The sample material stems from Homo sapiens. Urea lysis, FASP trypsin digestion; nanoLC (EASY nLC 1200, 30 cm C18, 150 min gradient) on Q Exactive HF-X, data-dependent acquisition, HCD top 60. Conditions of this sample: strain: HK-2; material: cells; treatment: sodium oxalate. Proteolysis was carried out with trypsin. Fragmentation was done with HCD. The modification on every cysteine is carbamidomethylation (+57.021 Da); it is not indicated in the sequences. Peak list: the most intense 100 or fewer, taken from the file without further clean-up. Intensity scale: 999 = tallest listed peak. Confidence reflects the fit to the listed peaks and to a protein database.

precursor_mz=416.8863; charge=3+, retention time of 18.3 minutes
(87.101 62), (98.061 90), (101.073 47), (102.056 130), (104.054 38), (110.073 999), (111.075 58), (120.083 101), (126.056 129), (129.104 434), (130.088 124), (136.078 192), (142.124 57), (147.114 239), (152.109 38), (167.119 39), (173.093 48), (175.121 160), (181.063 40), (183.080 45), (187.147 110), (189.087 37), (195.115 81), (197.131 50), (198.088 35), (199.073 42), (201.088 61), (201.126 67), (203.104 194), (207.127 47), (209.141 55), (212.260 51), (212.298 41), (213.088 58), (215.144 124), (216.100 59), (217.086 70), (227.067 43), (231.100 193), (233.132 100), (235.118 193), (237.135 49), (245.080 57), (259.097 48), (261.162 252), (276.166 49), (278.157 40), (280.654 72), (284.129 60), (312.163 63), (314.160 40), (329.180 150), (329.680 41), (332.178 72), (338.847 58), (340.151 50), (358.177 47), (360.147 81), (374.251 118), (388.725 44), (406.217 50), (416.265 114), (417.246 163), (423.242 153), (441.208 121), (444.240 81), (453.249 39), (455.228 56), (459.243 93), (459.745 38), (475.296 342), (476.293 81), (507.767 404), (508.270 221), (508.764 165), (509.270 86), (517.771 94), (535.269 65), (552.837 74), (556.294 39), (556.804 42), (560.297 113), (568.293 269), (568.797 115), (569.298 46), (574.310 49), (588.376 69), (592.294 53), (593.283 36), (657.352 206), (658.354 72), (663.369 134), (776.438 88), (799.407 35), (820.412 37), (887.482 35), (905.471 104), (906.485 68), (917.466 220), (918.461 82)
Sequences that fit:
#1 HPPPYPHFTR	0.99
Mods: none | Matched intensity: 38% | Species: Homo sapiens | Observed mass: 1247.637 Da | Peptide ends: one end was not made by the enzyme | Residues whose order the peaks leave open: none
What each peak is:
- immonium H, 110.073
- immonium H iso1, 111.075
- immonium F, 120.083
- immonium Y, 136.078
- y1, 175.121
- a2, 207.127
- b2, 235.118
- y2, 276.166
- y4++, 280.654
- b3-H2O, 314.160
- y5++, 329.180
- y5++ iso1, 329.680
- b3, 332.178
- y8+++, 338.847
- internal-PPY, 358.177
- y3-NH3, 406.217
- y3, 423.242
- y7++, 459.243
- y7++ iso1, 459.745
- y8++, 507.767
- y8++ iso1, 508.270
- y9++, 556.294
- y4, 560.297
- b5, 592.294
- y5, 657.352
- y5 iso1, 658.354
- y6, 820.412
- y7, 917.466